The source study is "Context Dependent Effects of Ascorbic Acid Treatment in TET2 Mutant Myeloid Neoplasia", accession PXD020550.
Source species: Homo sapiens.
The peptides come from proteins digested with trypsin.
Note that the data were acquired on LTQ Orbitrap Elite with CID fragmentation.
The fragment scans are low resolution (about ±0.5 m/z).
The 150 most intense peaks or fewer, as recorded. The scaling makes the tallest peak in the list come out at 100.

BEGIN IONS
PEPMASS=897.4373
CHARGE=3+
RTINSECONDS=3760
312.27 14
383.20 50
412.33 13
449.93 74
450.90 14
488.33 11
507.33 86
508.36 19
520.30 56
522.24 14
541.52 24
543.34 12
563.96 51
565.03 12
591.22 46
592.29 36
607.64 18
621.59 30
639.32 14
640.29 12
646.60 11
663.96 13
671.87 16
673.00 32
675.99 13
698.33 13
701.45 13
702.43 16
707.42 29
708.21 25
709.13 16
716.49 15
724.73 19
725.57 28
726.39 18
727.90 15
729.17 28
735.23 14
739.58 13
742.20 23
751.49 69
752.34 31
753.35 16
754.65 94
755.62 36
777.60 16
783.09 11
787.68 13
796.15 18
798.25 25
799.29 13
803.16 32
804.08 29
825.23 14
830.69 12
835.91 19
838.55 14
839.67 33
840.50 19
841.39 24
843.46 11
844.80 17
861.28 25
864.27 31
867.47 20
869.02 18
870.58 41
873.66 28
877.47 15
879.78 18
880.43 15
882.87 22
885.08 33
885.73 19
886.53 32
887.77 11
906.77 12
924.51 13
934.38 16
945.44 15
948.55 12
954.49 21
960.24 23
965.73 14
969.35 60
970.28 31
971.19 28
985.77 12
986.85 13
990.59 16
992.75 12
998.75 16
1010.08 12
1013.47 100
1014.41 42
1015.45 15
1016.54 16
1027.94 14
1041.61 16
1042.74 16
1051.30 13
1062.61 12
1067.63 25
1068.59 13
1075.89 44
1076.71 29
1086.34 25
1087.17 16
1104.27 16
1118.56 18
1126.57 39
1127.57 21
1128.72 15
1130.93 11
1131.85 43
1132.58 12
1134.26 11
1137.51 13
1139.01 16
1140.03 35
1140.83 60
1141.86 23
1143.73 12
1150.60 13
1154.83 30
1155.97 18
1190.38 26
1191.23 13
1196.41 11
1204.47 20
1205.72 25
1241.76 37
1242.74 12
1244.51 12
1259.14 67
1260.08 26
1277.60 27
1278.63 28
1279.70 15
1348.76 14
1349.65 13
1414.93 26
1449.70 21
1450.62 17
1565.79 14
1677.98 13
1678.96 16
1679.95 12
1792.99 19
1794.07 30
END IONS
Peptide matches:
1) LGLKEGRPFSGVTAC[Trioxidation]LDFC[Carbamidomethyl]AHAHR, 0.90
Precursor mass error: +1.8 ppm
Explained intensity: 37%
Bond coverage: 15 of 23
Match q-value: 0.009
Source protein: Methylcytosine dioxygenase TET2 (TET2, Q6N021)
Position in protein: 1360-1383
Neutral mass: 2689.290 Da
Residues the ladder does not order: L1-K4, G6-R7, P8-S10, G11-V12, H23-R24
Peak labels: y(2) (312.27); y(3) (383.20); b(4) (412.33); y(7)(2+) (449.93); y(8)(2+) (507.33); y(4) (520.30); b(10)(2+) (543.34); y(9)(2+) (563.96); y(5) (591.22); b(12)(2+) (621.59); b(13)(2+) (671.87); b(14)(2+) (707.42); y(12)(2+) (725.57); y(6) (751.49); y(6)+i (752.34); b(15)(2+) (783.09); y(21)(3+) or y(14)(2+) (803.16); b(16)(2+) (839.67); y(7)-H2O (880.43); y(17)(2+) (969.35); y(8) (1013.47); y(8)+i (1014.41); b(10)-H2O (1067.63); y(19)(2+) (1075.89); b(20)(2+) (1086.34); y(9) (1126.57); y(9)+i (1127.57); y(20)(2+) (1140.03); b(21)(2+) (1154.83); b(22)(2+) (1190.38); b(12) (1241.76); b(12)+i (1242.74); y(10) (1277.60); y(12) (1449.70); y(12)+i (1450.62); b(16) (1677.98); b(16)+i (1678.96); b(17) (1792.99)